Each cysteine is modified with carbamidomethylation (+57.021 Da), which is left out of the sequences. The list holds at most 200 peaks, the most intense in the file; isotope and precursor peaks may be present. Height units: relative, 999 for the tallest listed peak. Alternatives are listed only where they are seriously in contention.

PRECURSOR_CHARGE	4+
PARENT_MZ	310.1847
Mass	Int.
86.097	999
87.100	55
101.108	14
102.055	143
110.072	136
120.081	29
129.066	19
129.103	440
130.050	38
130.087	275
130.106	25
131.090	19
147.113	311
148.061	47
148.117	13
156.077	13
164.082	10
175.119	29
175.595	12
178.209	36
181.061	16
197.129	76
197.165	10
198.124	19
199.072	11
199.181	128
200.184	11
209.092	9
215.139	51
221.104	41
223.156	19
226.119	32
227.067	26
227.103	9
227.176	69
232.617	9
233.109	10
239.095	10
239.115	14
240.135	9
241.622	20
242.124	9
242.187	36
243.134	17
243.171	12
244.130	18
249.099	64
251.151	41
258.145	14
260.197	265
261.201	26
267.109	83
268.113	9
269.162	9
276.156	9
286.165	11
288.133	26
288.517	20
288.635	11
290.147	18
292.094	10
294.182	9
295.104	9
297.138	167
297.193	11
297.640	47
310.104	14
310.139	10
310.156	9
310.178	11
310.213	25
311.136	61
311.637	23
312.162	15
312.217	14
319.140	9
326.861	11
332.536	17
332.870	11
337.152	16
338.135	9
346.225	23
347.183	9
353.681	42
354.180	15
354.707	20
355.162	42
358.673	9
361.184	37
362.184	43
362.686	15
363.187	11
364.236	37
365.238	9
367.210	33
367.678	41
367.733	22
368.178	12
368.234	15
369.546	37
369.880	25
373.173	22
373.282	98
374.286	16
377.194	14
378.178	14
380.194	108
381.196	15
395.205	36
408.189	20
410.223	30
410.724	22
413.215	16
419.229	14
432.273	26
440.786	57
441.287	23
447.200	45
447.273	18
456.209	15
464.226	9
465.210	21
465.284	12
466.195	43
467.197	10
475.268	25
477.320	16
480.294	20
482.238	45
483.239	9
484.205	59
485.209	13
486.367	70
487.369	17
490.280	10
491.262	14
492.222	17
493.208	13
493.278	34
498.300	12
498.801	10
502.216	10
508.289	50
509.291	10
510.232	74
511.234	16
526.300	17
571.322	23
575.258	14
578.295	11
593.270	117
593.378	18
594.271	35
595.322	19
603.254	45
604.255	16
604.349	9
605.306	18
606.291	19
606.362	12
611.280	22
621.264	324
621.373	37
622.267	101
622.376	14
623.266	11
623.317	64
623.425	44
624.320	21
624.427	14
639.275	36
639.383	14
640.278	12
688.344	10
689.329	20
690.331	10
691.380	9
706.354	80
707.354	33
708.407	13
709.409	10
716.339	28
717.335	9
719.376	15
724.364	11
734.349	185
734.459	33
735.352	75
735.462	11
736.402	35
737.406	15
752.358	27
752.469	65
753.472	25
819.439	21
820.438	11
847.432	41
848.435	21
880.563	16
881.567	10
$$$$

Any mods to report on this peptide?
Yes, it bears deamidation on N3.

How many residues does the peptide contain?
Its length is 10 residues.

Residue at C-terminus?
K, lysine.

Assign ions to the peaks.
86.10 → immonium L/I
87.10 → immonium L/I M+1
101.11 → immonium K
102.06 → immonium E
110.07 → immonium H
129.10 → y(1)-H2O
130.09 → y(1)-NH3
130.11 → y(1)-H2O M+1
131.09 → y(1)-NH3 M+1
147.11 → y(1)
148.12 → y(1) M+1
199.18 → internal LI-CO
200.18 → internal LI-CO M+1
215.14 → a(2)
223.16 → internal HL-CO
227.18 → internal LI
239.12 → internal EH-CO
240.14 → internal KE-H2O
242.19 → y(2)-H2O
243.13 → b(2)
243.17 → y(2)-NH3
244.13 → internal N(+0.98)K
249.10 → internal EH-H2O
251.15 → internal HL
258.15 → internal KE
260.20 → y(2)
261.20 → y(2) M+1
267.11 → internal EH
268.11 → internal EH M+1
312.22 → y(5)²⁺
332.54 → y(8)³⁺
332.87 → y(8)³⁺ M+1
355.16 → internal EN(+0.98)K-H2O
362.18 → internal EHL-H2O
363.19 → internal EHL-H2O M+1
364.24 → internal HLI
365.24 → internal HLI M+1
367.68 → b(6)-H2O²⁺
367.73 → y(6)-H2O²⁺
368.18 → b(6)-H2O²⁺ M+1
368.23 → y(6)-H2O²⁺ M+1
373.17 → internal EN(+0.98)K
373.28 → y(3)
374.29 → y(3) M+1
377.19 → internal KEH-H2O
380.19 → internal EHL
381.20 → internal EHL M+1
395.21 → internal KEH
432.27 → y(7)-NH3²⁺
440.79 → y(7)²⁺
441.29 → y(7)²⁺ M+1
477.32 → internal HLIL
486.37 → y(4)
487.37 → y(4) M+1
493.28 → internal EHLI
498.30 → y(8)²⁺
498.80 → y(8)²⁺ M+1
502.22 → internal EN(+0.98)KE
508.29 → internal KEHL
509.29 → internal KEHL M+1
510.23 → internal N(+0.98)KEH
511.23 → internal N(+0.98)KEH M+1
623.43 → y(5)
624.43 → y(5) M+1
724.36 → a(6)
734.35 → b(6)-H2O
734.46 → y(6)-H2O
735.35 → b(6)-H2O M+1
735.46 → y(6)-H2O M+1
752.36 → b(6)
752.47 → y(6)
753.47 → y(6) M+1
847.43 → b(7)-H2O
848.44 → b(7)-H2O M+1
880.56 → y(7)
881.57 → y(7) M+1

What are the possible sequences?
IEN(+0.98)KEHLILK (prob. 0.99)

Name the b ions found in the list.
b2 and b6.

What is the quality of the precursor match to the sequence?
Since the calculated m/z is 310.1842, the error works out to +1.5 ppm.

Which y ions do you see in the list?
y1, y2, y3, y4, y5, y6, y7 and y8.

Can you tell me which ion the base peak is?
m/z 86.097 is identified as immonium L/I, representing the immonium ion of leucine or isoleucine.